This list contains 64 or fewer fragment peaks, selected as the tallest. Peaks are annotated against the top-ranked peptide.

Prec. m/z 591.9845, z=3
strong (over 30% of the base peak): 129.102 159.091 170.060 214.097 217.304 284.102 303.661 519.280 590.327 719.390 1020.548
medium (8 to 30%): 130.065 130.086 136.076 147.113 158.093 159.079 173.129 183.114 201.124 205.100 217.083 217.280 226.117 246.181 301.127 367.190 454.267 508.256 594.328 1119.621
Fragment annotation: y1-H2O at 129.102; y1-NH3 at 130.086; y1 at 147.113; Imm-W at 159.091; VT-CO internal at 173.129; VT internal at 201.124; y2 at 246.181; b2-NH3 at 284.102; b2 at 301.127; PEKV internal at 454.267; y5 at 519.280; y7 at 719.390; y10 at 1020.548; y11 at 1119.621
Candidate: WNPEKVTSLSLSGEVK (90%)
Modifications: none; Monoisotopic mass: 1772.9309 Da; Precursor mass error: +0.5 ppm; Backbone bonds with an ion: 7 of 15; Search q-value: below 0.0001; Protein match: YfhO family protein (IGS65_007115, A0AAX1K1C3); Neutral mass: 1772.932 Da; Order taken from the database: W1-N2, P3-K5, T7-L9, S10-L11, S12-E14

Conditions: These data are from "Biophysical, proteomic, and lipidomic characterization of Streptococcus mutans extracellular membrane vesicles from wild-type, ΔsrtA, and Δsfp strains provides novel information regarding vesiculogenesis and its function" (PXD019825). Sample: Streptococcus mutans serotype C. Sample conditions: material: cytoplasmic membrane; medium: Terleckyj defined medium; genotype: wild type. enzyme=trypsin. Mass spectrometer: Q Exactive HF.